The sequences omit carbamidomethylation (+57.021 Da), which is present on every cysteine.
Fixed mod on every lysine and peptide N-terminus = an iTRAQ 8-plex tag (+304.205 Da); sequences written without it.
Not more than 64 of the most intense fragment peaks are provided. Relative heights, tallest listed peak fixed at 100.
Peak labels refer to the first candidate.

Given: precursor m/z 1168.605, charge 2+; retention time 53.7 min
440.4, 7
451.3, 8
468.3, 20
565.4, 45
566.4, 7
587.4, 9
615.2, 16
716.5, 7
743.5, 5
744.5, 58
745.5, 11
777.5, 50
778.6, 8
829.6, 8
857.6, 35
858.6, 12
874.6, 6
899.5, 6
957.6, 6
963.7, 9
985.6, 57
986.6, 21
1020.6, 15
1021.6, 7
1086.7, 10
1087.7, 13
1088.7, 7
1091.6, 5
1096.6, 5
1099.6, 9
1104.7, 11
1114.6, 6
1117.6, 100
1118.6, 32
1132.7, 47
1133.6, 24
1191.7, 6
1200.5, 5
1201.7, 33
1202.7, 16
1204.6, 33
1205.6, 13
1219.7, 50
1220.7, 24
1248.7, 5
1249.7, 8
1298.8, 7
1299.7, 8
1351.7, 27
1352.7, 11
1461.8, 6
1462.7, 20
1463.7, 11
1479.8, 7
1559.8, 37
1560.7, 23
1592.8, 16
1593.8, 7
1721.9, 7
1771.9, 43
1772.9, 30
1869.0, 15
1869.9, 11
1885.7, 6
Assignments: 440.4 = a1; 451.3 = y1; 468.3 = b1; 565.4 = y3; 566.4 = y3 isotope; 587.4 = a2; 615.2 = b2; 716.5 = a3; 744.5 = b3; 745.5 = b3 isotope; 777.5 = y5; 778.6 = y5 isotope; 829.6 = a4; 857.6 = b4; 858.6 = b4 isotope; 957.6 = a5; 963.7 = y7; 985.6 = b5; 986.6 = b5 isotope; 1020.6 = y8; 1021.6 = y8 isotope; 1099.6 = y9-H2O; 1104.7 = a6; 1114.6 = b6-H2O; 1117.6 = y9; 1118.6 = y9 isotope; 1132.7 = b6; 1133.6 = b6 isotope; 1191.7 = a7; 1201.7 = b7-H2O; 1204.6 = y10; 1205.6 = y10 isotope; 1219.7 = b7; 1220.7 = b7 isotope; 1298.8 = b8-H2O; 1299.7 = b8-NH3; 1351.7 = y11; 1352.7 = y11 isotope; 1461.8 = y12-H2O; 1462.7 = y12-NH3; 1463.7 = y12-NH3 isotope; 1479.8 = y12; 1559.8 = b11; 1560.7 = b11 isotope; 1592.8 = y13; 1593.8 = y13 isotope; 1721.9 = y14; 1771.9 = b13; 1772.9 = b13 isotope; 1869.0 = y15; 1869.9 = y15 isotope
Assignment: YFEIQFSPGGEPDGGK
Est. probability: 0.99
Close rivals: none
Modified residues: only the fixed ones
Elemental formula: C93[13C]14H158N24[15N]2O32
Monoisotopic mass: 2335.1946 Da
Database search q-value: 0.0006
Protein: Unconventional myosin-Ie (Myo1e, Q63356)
Neutral mass: 2335.195 Da

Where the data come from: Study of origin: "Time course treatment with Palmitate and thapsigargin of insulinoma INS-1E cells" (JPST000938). The sample under study is from Rattus rattus. Sample conditions: material: INS-1E insulinoma cells; strain: INS-1E. The proteins were cleaved with trypsin. The mass spectrometer used was LTQ Orbitrap Velos, with CID as the fragmentation method. Fragment m/z values are accurate only to about 0.5.